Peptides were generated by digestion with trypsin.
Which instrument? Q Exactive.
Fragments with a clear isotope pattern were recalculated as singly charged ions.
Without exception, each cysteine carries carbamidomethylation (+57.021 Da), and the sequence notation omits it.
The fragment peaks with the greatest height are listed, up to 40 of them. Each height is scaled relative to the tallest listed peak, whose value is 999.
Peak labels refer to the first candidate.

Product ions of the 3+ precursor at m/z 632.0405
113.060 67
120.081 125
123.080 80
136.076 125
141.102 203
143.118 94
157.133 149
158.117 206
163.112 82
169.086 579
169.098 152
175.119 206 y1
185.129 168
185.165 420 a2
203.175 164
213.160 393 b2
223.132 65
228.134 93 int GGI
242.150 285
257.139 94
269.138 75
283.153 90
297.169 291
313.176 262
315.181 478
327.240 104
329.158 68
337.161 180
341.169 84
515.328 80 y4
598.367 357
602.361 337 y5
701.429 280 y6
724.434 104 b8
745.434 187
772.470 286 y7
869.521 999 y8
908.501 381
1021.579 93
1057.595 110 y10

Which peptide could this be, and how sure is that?
VLVGQGGILSTPAVSNLIR
Confidence: 99%
Alternative assignments: nothing close

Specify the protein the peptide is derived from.
phosphoglucomutase (alpha-D-glucose-1,6-bisphosphate-dependent) (Synpcc7942_0156, Q31RY1), residues 82 to 100.

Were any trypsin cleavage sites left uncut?
No site was missed.